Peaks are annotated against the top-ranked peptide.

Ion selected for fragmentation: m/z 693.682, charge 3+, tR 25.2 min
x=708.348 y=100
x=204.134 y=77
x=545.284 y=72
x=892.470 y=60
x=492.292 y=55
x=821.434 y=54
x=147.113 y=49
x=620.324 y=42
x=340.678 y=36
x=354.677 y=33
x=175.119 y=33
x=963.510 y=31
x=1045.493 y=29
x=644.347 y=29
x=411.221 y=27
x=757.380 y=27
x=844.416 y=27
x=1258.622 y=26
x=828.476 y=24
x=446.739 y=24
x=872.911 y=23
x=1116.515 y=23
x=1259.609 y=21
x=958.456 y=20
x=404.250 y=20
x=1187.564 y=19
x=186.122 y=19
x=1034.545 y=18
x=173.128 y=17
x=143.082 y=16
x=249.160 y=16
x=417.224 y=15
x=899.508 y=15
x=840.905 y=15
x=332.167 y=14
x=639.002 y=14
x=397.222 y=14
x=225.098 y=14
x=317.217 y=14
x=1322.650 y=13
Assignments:
y1: 147.113
y2: 204.134
y3: 317.217
y4: 404.250
y6: 620.324
y7: 757.380
y8: 844.416
y9: 958.456
y10: 1045.493
y11: 1116.515
y12: 1187.564
b3: 417.224
b4: 545.284
b5: 708.348
b5 2+: 354.677
b6: 821.434
b6 2+: 411.221
b7: 892.470
b7 2+: 446.739
b8: 963.510
b9: 1034.545
b12: 1322.650
y2-H2O: 186.122
b5-CH4SO: 644.347
b7-CH4SO: 828.476
b8-CH4SO: 899.508
b16-H2O 2+: 872.911
AA internal: 143.082
SH internal: 225.098
Likeliest peptide: RIM[Oxidation]QYIAAASNSHSESIGK, 0.99
Chemical formula: C87H143N27O30S
Bonds covered: 15 of 18
Measured neutral mass: 2078.024 Da
Residues whose order the peaks leave open: R1-M3, S14-E15

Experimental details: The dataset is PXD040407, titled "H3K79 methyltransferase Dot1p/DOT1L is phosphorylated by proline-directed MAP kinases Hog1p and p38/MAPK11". Species of origin: Saccharomyces cerevisiae. Sample details: material: purified Dot1p protein (gel band). Enzymatic digestion was performed using trypsin. Data were collected on Q Exactive HF.